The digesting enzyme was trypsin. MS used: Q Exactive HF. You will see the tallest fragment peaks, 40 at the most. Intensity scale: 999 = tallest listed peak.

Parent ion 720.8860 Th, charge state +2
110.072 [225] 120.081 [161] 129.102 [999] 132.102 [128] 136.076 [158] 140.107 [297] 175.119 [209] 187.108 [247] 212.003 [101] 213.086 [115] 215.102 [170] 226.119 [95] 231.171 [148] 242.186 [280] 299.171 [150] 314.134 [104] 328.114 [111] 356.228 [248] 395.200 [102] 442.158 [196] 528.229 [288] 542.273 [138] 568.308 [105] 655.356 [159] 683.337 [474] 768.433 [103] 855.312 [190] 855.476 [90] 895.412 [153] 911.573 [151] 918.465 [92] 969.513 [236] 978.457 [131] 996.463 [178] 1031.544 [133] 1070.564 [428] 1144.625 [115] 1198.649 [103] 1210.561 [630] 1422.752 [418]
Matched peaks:
y9	1070.564
y8	969.513
y1	175.119
imm. F	120.081
y5	655.356
imm. Y	136.076
y4	542.273
y6	768.433
y10	1198.649
y3	395.200
y7	855.476
Candidates, best first:
- QNKTNSILFYGR (near certain, 99%)
Modifications: none | Chemical formula: C64H101N19O19 | Monoisotopic mass: 1439.7521 Da | Mass error: +3.7 ppm | Precursor neutral mass: 1439.757 Da